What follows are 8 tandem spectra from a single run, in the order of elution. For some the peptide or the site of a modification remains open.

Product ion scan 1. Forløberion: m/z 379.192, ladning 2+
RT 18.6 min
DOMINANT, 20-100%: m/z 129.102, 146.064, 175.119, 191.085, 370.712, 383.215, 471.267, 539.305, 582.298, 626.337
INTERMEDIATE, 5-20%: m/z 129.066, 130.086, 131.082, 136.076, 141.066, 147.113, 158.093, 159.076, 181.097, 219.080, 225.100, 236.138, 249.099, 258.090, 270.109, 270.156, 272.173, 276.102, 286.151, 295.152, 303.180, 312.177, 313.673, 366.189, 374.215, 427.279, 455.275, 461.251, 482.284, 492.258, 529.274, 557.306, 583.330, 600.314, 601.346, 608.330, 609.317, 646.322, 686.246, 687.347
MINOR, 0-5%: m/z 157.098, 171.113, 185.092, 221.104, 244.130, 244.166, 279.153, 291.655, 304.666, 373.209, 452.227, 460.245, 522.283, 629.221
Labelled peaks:
ion	m/z
internal-GV-CO	129.102
internal-GV	157.098
y1-NH3	158.093
internal-VA	171.113
y1	175.119
a2	191.085
b2	219.080
internal-SGV	244.130
b3-H2O	258.090
y5++	270.156
b3	276.102
y2-NH3	295.152
y6-H2O++	304.666
y2	312.177
y6++	313.673
y3-NH3	366.189
y3	383.215
y4	482.284
y5-NH3	522.283
y5	539.305
y6-H2O	608.330
y6-NH3	609.317
y6	626.337
First choice: MSGVAHR
Confidence: 99%
Chemical formula: C30H52N12O9S
Share of listed intensity explained: 52%
Backbone bonds with an ion: 6 of 6
Precursor neutral mass: 756.369 Da
Cleavage: one end was not made by the enzyme

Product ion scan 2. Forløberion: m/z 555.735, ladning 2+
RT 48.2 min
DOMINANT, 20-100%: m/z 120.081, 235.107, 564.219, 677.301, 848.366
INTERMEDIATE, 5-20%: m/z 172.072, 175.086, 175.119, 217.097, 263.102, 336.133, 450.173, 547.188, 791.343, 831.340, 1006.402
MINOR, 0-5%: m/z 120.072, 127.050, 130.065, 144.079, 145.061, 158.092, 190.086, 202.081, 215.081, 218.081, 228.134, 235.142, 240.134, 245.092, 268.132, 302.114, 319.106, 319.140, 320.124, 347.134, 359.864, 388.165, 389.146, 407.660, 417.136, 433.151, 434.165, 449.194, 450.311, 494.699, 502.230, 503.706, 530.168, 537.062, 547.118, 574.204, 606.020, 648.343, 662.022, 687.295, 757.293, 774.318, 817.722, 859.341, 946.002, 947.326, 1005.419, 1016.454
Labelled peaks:
ion	m/z
imm. F	120.081
y1-NH3	158.092
internal-GN	172.072
y1	175.119
internal-NI	228.134
a2	235.107
b2-H2O	245.092
b2	263.102
b3-H2O	302.114
internal-FGN	319.140
b3	320.124
b4-NH3	417.136
y3-NH3	433.151
b4	434.165
y3	450.173
y4-NH3	547.188
y4	564.219
y5	677.301
y6-NH3	774.318
y6	791.343
y7-NH3	831.340
y7	848.366
First choice: DFGNINN(deam)C(cam)R
Confidence: 55%
Other candidates: DFGNIN(deam)NC(cam)R (prob. 45%)
These differ only in where the modification sits.
Precursor neutral mass: 1109.455 Da

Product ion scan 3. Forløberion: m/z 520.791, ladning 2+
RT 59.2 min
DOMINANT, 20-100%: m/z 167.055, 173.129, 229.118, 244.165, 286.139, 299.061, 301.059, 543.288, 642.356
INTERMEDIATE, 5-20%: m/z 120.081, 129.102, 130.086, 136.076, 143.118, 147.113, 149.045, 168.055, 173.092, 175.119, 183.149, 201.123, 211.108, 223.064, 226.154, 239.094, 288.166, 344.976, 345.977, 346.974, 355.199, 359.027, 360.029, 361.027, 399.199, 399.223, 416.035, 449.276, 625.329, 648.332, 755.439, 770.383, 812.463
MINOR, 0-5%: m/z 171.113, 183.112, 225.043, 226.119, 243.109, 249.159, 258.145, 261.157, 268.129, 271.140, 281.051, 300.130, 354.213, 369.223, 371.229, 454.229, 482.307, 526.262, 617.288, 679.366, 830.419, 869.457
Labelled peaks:
ion	m/z
y1-H2O	129.102
y1-NH3	130.086
internal-GI-CO	143.118
y1	147.113
internal-GI	171.113
a2	201.123
b2-H2O	211.108
internal-QP	226.119
y2-H2O	226.154
b2	229.118
internal-NQ	243.109
y2	244.165
a3	258.145
b3-H2O	268.129
internal-VGN	271.140
b3	286.139
internal-GNQ	300.130
y3-H2O	354.213
y3-NH3	355.199
a4	371.229
internal-VGNQ	399.199
b4	399.223
y5-NH3	526.262
y5	543.288
y6-NH3	625.329
y6	642.356
y7	755.439
y8	812.463
First choice: T(fo)VGIVGNQPK
Confidence: 50%
Other candidates: (fo)-TVGIVGNQPK (prob. 40%)
These differ only in where the modification sits.
Precursor neutral mass: 1039.567 Da

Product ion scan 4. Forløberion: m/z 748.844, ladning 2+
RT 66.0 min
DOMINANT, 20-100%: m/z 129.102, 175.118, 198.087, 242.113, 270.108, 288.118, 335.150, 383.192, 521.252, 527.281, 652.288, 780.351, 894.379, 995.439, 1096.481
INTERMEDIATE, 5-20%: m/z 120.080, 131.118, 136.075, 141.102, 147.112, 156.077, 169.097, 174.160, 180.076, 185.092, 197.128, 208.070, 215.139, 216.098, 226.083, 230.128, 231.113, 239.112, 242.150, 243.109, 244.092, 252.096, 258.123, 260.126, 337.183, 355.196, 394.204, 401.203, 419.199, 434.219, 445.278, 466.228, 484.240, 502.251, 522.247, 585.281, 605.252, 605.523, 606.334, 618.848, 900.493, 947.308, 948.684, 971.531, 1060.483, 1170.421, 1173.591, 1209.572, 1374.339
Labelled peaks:
ion	m/z
y1	175.118
internal-TL-H2O	197.128
internal-TN-H2O	198.087
internal-TL	215.139
internal-TN	216.098
internal-NQ	243.109
a3	260.126
b3-H2O	270.108
b3	288.118
y2	335.150
b4-H2O	383.192
b4	401.203
y3	434.219
b5-H2O	484.240
b5	502.251
y4	521.252
b6-H2O	585.281
y5	652.288
y6	780.351
y7	894.379
y8	995.439
y9	1096.481
y10	1209.572
First choice: (fo)-TGTLTTNQMSVC(cam)R
Confidence: 65%
Other candidates: TGT(fo)LTTNQMSVC(cam)R (prob. 10%); T(fo)GTLTTNQMSVC(cam)R (prob. 10%)
These differ only in where the modification sits.
Precursor neutral mass: 1495.673 Da

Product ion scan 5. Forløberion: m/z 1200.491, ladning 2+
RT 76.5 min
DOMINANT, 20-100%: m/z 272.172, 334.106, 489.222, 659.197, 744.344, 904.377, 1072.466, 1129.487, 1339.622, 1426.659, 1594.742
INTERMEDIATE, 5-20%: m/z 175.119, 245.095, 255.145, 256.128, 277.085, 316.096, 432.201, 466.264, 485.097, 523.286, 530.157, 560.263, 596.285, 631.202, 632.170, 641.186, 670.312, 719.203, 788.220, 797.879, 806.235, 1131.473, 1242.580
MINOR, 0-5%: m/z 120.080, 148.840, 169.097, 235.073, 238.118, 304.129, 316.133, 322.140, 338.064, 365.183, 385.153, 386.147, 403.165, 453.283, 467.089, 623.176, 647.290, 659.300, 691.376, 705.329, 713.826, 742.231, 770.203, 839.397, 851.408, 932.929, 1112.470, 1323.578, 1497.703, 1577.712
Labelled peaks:
ion	m/z
imm. F	120.080
internal-PA	169.097
y1	175.119
internal-PAS-H2O	238.118
internal-M(ox)P	245.095
y2-NH3	255.145
internal-PAS	256.128
y2	272.172
internal-EM(ox)	277.085
b3-H2O	304.129
internal-GEM(ox)-H2O	316.096
internal-M(ox)PA	316.133
b3	322.140
internal-GEM(ox)	334.106
internal-C(triox)GE	338.064
internal-GPAC(cam)	386.147
internal-M(ox)PAS	403.165
y3	432.201
internal-PASPL	466.264
internal-C(triox)GEM(ox)	485.097
y4	489.222
internal-PASPLG	523.286
b5	530.157
y5	560.263
internal-PLGPAC(cam)	596.285
a6	631.202
b6-H2O	641.186
y6	647.290
b6	659.197
y13++	670.312
y14-NH3++	705.329
y14++	713.826
b7-CH4SO	742.231
y7	744.344
b7-H2O	788.220
y16++	797.879
b7	806.235
y8	904.377
y10	1072.466
y11-NH3	1112.470
y11	1129.487
y12	1242.580
y13	1339.622
y14	1426.659
y15	1497.703
y16-NH3	1577.712
y16	1594.742
First choice: SSFC(triox)GEM(ox)PASPLGPAC(cam)PSAGC(cam)PR
Confidence: 90%
Chemical formula: C96H150N28O36S4
Share of listed intensity explained: 91%
Backbone bonds with an ion: 18 of 22
Precursor neutral mass: 2398.967 Da

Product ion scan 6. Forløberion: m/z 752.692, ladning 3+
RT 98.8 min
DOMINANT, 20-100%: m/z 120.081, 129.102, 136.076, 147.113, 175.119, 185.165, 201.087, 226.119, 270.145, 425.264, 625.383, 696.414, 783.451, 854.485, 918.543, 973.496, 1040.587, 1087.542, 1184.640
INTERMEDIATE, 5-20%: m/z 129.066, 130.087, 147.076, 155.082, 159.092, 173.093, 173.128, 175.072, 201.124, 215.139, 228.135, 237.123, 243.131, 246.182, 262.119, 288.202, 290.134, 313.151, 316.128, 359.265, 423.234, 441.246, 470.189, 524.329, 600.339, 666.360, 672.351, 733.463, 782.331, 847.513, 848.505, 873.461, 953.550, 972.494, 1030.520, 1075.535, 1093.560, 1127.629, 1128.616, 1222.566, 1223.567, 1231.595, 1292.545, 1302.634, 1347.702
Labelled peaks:
ion	m/z
imm. F	120.081
imm. Y	136.076
a2	147.076
internal-AT-H2O	155.082
internal-AT	173.093
internal-SI-CO	173.128
b2	175.072
y1	175.119
internal-SI	201.124
internal-FN	262.119
b3-H2O	270.145
y2	288.202
y3	425.264
y4	524.329
y5	625.383
y6	696.414
y7	783.451
y8	854.485
y9	953.550
y10	1040.587
y11	1127.629
y12	1184.640
y13	1347.702
First choice: SSIEDDFNYGSSVASATVHIR via the M+1 peak
Confidence: 99%
Chemical formula: C96H147N27O36
Share of listed intensity explained: 49%
Backbone bonds with an ion: 14 of 20
Precursor neutral mass: 2255.054 Da (M+1 peak)

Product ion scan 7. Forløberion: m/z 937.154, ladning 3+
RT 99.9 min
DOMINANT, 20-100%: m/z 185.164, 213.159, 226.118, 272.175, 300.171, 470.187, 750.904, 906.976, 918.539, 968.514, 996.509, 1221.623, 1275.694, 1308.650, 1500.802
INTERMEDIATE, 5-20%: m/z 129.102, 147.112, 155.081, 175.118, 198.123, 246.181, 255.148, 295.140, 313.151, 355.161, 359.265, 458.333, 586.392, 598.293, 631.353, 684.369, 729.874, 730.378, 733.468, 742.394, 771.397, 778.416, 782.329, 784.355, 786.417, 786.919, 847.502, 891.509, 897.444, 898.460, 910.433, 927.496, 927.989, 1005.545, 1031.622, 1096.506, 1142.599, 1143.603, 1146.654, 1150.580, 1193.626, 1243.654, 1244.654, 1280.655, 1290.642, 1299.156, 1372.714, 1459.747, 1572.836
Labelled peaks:
ion	m/z
y1-H2O	129.102
y1	147.112
internal-PG	155.081
a2	185.164
internal-PQ-CO	198.123
b2	213.159
internal-PQ	226.118
y2	246.181
internal-SPQ-H2O	295.140
internal-SPQ	313.151
internal-PQE	355.161
y3	359.265
y4	458.333
internal-PQED	470.187
y5	586.392
b6	684.369
y13-NH3++	742.394
y13++	750.904
b7	771.397
y7	847.502
y17-NH3++	898.460
y17++	906.976
y8	918.539
a9	968.514
b9	996.509
y9	1031.622
y10	1146.654
b11	1150.580
a12	1193.626
b12	1221.623
y11	1275.694
a13	1280.655
b13-H2O	1290.642
b13	1308.650
y13	1500.802
First choice: VLADERSPQPGASPQEDIANFQVLVK via the M+1 peak
Confidence: 99%
Chemical formula: C123H198N34O41
Share of listed intensity explained: 68%
Backbone bonds with an ion: 17 of 25
Precursor neutral mass: 2808.440 Da (M+1 peak)

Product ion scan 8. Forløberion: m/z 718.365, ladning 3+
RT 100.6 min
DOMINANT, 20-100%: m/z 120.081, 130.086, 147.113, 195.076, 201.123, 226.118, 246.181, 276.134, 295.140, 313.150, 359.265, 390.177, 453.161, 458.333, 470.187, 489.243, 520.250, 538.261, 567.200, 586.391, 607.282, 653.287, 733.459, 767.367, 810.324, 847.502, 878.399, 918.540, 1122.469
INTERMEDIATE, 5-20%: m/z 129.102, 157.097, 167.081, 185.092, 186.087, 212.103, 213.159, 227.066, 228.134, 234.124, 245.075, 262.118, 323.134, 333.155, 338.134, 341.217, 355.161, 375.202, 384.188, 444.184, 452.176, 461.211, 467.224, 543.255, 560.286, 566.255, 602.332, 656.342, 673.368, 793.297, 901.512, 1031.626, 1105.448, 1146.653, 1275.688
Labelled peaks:
ion	m/z
imm. F	120.081
y1-H2O	129.102
y1-NH3	130.086
y1	147.113
a2	157.097
b2-H2O	167.081
b2	185.092
internal-AN	186.087
internal-VL	213.159
internal-PQ	226.118
internal-ED-H2O	227.066
internal-QV	228.134
internal-NF-CO	234.124
internal-ED	245.075
y2	246.181
internal-NF	262.118
internal-FQ	276.134
b3-H2O	295.140
b3	313.150
internal-ANF	333.155
internal-QVL	341.217
internal-PQE	355.161
y3	359.265
internal-FQV	375.202
internal-NFQ	390.177
y4	458.333
internal-ANFQ	461.211
b5	467.224
internal-S(fo)PQE	470.187
internal-NFQV	489.243
b6-H2O	520.250
b6	538.261
internal-PQPGAS(fo)	566.255
y5	586.391
b7	653.287
y6	733.459
y7	847.502
b9	878.399
y8-NH3	901.512
y8	918.540
y9	1031.626
b11-NH3	1105.448
b11	1122.469
y10	1146.653
y11	1275.688
First choice: SPQPGAS(fo)PQEDIANFQVLVK
Confidence: 85%
Chemical formula: C95H149N25O32
Share of listed intensity explained: 74%
Backbone bonds with an ion: 16 of 19
Precursor neutral mass: 2152.073 Da

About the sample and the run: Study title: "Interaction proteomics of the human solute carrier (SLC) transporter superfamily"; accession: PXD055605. The sample derives from Homo sapiens. Sample details: strain: HEK 293 Jump In T-REx; material: cells; genotype: overexpression of strep-HA-tagged SLC15A3; treatment: doxycycline induction; dose: 1 µg/mL doxycycline; time: 24 h induction; medium: high-glucose DMEM with 10% FBS; extract: StrepTactin affinity purification. Proteolysis was carried out with trypsin. Measured on Q Exactive (HCD).